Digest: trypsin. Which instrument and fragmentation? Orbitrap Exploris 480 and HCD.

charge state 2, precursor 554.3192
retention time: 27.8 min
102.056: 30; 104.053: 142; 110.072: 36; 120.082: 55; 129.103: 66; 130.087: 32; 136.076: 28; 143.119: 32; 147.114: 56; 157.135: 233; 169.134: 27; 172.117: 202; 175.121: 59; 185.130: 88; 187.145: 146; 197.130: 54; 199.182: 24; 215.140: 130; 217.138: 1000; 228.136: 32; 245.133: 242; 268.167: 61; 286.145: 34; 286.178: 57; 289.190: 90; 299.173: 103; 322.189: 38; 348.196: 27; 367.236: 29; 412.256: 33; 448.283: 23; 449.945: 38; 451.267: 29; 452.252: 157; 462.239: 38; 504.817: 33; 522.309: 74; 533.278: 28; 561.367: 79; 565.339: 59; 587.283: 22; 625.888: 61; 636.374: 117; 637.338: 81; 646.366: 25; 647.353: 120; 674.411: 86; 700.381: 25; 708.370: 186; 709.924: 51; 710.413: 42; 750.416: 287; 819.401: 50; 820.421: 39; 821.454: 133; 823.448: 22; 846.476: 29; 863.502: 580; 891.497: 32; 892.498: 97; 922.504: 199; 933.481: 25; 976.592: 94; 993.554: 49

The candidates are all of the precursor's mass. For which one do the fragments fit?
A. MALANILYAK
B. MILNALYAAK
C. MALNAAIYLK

B, MILNALYAAK.

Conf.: confident
Assignments:
- 217.138: a(2)
- 863.502: y(8)
- 750.416: y(7)
- 245.133: b(2)
- 452.252: y(4)
- 104.053: imm M
- 636.374: y(6)
- 299.173: int(LNA)
- 976.592: y(9)
- 289.190: y(3)
- 129.103: y(1)-H2O
- 565.339: y(5)
- 147.114: y(1)
- 462.239: int(NALY)
- 412.256: int(ILNA)
- 228.136: int(LN)
- 130.087: y(1)-NH3
- 846.476: y(8)-NH3
- 136.076: imm Y
- 348.196: int(ALY)
Probably co-isolated: AITLADAIYR, 2+, precursor 553.82. Ions: y(1) 175.121, b(2) 185.130, b(3) 286.178, y(3) 451.267, y(4) 522.309, y(5) 637.338, y(6) 708.370, y(7) 821.454, y(8) 922.504